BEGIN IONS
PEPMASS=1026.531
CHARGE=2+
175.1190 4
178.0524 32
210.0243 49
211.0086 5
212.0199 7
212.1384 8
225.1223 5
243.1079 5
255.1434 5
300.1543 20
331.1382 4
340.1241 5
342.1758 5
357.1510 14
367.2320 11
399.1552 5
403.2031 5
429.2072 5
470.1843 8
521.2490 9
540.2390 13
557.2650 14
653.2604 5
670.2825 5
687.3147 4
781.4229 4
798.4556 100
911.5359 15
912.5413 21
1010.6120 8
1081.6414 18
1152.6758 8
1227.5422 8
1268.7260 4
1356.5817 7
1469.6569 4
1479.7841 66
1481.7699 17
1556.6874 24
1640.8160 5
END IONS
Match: ELGIC(+57.02)PDDAAVIPIK(+57.02)NNR
P(correct): 70%
Observed mass: 2051.047 Da
Explained peaks: {"y1": 175.1190, "b2-H2O": 225.1223, "b3": 300.1543, "y3": 403.2031, "int PDDAA": 470.1843, "y6-NH3": 781.4229, "y6": 798.4556, "y7": 911.5359, "y8": 1010.6120, "y9": 1081.6414, "y10": 1152.6758, "y13": 1479.7841}

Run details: Taxonomy: Homo sapiens. Sample details: material: eccrine sweat; clinical group: healthy. Cleaved with trypsin. Instrument: Q Exactive Plus. These are deconvoluted peaks, so an ion of higher charge, the precursor included, can appear at its 1+ m/z.